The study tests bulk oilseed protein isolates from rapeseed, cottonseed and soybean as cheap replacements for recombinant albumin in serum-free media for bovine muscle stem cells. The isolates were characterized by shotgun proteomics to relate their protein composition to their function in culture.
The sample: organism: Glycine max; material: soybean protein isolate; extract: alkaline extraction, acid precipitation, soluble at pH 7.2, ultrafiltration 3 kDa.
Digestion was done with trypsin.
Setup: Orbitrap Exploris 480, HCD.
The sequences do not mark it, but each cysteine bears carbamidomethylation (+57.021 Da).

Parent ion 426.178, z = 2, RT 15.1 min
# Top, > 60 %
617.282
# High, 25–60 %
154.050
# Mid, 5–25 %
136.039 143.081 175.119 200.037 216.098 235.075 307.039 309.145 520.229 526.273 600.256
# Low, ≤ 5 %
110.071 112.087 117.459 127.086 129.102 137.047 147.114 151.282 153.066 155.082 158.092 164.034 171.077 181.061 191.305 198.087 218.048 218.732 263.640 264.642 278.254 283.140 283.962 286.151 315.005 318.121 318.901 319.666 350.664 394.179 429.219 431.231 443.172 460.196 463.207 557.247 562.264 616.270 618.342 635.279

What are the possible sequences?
{"SM[+15.9949]PGQCR": "98%"}

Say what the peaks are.
y5 = 617.28 | y5^2 = 309.15 | y4 = 520.23 | b2 = 235.08 | y5-NH3 = 600.26 | y1 = 175.12 | b2-CH4SO = 171.08 | parent-CH4SO^2 = 394.18 | internal PGQ = 283.14 | immonium R-NH3 = 112.09 | y3 = 463.21 | y1-NH3 = 158.09 | internal PG = 155.08 | internal PG-CO = 127.09 | y2-NH3 = 318.12 | internal PGQC = 443.17